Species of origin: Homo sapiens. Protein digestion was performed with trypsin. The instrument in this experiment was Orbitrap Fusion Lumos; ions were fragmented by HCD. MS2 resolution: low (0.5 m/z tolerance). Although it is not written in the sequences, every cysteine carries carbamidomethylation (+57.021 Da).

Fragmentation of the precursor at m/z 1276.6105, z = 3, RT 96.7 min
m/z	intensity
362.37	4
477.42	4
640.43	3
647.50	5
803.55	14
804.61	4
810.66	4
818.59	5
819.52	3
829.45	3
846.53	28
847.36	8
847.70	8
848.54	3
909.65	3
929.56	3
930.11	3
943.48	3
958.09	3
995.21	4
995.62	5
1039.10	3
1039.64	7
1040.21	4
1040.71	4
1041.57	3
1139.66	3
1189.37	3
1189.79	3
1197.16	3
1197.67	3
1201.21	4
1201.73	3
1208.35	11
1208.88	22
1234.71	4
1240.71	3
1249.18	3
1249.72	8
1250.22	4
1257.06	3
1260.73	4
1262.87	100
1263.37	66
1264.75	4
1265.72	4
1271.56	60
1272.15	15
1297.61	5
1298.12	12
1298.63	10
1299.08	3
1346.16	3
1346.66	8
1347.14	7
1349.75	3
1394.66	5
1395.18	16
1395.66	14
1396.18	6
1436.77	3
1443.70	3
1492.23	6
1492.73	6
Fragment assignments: {"y3 +QSK": 362.37, "y4 +D": 477.42, "y6 +GL": 647.50, "y8 +VY": 909.65, "y12": 1349.75, "y13 +S": 1436.77, "y19 2+": 1039.10, "y23 2+": 1249.18, "y24 2+ +P": 1298.12, "y25 2+ +P": 1346.16, "y34 3+": 1208.35, "b7": 846.53, "b8 +P": 943.48, "b7 13C": 847.36}
Top candidate: (+43.01)-YGPQYGHPPPPPPPPEYGPHADSPVLMVYGLDQSK
Estimated confidence: 30%
Other possibilities: something else (confidence 70%)